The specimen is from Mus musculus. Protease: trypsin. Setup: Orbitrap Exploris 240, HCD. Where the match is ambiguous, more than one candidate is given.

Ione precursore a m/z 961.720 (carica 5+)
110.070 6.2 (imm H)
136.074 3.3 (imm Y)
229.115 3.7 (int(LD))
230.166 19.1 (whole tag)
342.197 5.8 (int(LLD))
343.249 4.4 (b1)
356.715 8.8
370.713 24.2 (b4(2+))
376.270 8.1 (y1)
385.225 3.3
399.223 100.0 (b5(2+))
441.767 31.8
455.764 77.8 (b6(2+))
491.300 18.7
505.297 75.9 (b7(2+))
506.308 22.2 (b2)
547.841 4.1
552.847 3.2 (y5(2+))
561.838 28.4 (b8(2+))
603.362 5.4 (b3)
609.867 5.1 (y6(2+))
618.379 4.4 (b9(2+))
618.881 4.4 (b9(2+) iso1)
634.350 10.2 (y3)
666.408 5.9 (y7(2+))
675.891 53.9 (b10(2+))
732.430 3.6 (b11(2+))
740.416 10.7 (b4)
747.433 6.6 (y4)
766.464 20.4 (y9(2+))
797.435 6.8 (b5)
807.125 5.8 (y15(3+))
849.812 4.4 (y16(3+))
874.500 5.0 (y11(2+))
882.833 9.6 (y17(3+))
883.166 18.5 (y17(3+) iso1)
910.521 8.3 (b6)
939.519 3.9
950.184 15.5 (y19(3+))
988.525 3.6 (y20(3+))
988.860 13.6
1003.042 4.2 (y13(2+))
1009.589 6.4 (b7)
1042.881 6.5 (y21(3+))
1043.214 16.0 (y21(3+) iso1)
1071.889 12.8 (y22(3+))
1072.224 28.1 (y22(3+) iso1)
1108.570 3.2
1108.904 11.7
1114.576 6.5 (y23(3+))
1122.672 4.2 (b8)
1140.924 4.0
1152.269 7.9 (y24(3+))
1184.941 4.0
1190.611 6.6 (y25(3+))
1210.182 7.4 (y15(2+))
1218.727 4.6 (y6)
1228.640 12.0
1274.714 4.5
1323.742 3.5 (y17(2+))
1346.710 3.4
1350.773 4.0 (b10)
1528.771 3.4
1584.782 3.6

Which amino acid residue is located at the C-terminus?
K, that is, lysine.

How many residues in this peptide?
Residues: 34.

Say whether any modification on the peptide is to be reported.
Yes, the following: a TMT 6/10/11-plex tag on the N-terminus, a TMT 6/10/11-plex tag on K21, a TMT 6/10/11-plex tag on K30 and a TMT 6/10/11-plex tag on K34.

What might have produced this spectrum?
[TMT6plex]-IYPHGLVLLDLQSYDSDVQGK[TMT6plex]QETDSLLNK[TMT6plex]IEEK[TMT6plex] (very strong, 99%)